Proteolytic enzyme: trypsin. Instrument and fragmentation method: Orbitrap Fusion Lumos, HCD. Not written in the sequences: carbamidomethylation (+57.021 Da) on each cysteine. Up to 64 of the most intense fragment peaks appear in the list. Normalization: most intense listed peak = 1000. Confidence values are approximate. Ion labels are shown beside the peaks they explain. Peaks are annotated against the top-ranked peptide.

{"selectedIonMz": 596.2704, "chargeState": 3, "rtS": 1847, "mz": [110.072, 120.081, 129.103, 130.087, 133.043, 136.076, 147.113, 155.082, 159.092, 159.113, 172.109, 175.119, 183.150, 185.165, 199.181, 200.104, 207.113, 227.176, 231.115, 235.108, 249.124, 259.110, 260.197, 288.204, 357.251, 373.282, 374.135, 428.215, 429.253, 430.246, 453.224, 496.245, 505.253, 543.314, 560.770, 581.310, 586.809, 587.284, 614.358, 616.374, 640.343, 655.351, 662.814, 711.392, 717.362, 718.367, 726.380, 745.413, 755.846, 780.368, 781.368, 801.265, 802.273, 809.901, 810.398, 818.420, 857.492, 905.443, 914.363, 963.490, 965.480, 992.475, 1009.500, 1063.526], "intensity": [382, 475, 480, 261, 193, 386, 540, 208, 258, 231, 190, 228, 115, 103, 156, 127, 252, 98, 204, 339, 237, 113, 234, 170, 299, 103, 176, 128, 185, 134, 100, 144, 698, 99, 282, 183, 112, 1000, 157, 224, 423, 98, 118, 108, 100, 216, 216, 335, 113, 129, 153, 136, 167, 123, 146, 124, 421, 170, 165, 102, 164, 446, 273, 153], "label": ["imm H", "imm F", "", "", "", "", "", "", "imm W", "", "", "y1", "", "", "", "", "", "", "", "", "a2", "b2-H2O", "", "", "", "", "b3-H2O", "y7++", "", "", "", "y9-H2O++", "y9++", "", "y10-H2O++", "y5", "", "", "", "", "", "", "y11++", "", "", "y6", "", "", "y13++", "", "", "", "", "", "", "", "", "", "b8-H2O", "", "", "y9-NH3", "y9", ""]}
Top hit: EFDAWEPGHHTGTFR
Estimated probability: 0.99
Other candidates: none
Mods: none | Theoretical neutral mass: 1785.7859 Da | Mass error: +1.9 ppm | Share of listed intensity explained: 32%